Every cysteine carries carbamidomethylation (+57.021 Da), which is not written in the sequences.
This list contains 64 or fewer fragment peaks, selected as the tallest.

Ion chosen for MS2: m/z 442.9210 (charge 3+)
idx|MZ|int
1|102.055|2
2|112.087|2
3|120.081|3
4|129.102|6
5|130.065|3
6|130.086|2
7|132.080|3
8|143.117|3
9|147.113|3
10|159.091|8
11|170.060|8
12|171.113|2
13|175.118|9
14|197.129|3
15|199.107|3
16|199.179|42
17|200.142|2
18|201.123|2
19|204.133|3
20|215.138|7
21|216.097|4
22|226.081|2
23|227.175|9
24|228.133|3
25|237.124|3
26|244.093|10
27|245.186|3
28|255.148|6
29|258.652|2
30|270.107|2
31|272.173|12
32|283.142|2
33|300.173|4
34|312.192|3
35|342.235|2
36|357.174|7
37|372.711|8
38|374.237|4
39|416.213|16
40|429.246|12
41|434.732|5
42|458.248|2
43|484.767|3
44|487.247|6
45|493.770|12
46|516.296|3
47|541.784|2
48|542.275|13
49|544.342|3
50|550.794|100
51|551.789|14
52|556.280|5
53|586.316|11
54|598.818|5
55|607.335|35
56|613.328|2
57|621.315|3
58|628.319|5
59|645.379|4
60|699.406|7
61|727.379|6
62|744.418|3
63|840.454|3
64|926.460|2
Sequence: LLNEIVENARR (confidence 0.99)
Modifications: none
Calculated monoisotopic mass: 1325.7415 Da
Matched intensity: 63%
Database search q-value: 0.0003
Order taken from the database: V6-E7, N8-R10
Peak identities:
  550.794 y9++
  199.179 a2
  607.335 y10++
  542.275 y9-NH3++
  429.246 y7++
  493.770 y8++
  244.093 NE internal
  227.175 b2
  175.118 y1
  372.711 y6++
  357.174 LNE internal
  727.379 y6-NH3
  598.818 y10-NH3++
  628.319 y5-NH3
  216.097 NE-CO internal
  744.418 y6
  484.767 y8-H2O++
  840.454 y7-NH3
  228.133 LN internal
  516.296 y4
  226.081 NE-H2O internal
  112.087 immonium R-NH3
  541.784 y9-H2O++
  258.652 y4++
  102.055 immonium E

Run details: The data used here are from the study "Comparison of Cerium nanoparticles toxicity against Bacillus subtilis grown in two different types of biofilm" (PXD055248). Material from Bacillus subtilis was analysed. The study compares the proteome of Bacillus subtilis grown in two biofilm modes, pellicle biofilm and swarming, and the bacterial response to cerium oxide and SiO2 nanoparticles at high and low concentrations in each mode. Shotgun proteomics was used to find differences linked to growth mode, such as sporulation, and to nanoparticle exposure, such as iron homeostasis. Conditions of this sample: strain: NCIB3610. Protease for the digest: trypsin. Source instrument: Q Exactive.